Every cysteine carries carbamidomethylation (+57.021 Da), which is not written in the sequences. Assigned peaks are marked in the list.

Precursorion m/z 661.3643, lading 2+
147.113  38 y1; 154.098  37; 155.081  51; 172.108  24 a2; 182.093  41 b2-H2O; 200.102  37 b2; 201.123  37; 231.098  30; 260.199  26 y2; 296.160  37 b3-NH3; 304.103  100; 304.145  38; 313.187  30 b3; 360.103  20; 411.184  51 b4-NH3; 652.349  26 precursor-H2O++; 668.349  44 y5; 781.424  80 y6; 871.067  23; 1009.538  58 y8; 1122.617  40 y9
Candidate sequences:
1. QAIDIICTFLK: 0.99
Mods: only the fixed ones; Elemental formula: C60H100N14O17S; Calculated monoisotopic mass: 1320.7112 Da; Explained intensity: 61%; Residues the ladder does not order: Q1-A2, D4-I5, C7-F9

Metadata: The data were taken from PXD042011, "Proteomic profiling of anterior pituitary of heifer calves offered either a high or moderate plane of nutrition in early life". The origin of the sample is Bos taurus. The study asks how an enhanced plane of nutrition in early life affects the anterior pituitary proteome of heifer calves. Calves were fed a high or moderate plane of nutrition from 3 to 21 weeks of age. Anterior pituitary tissue was then harvested for label-free proteomics. Sample details: material: anterior pituitary; treatment: high plane of nutrition; time: 21 weeks of age. The sample was digested using trypsin. Instrument: Q Exactive HF (fragmentation by HCD).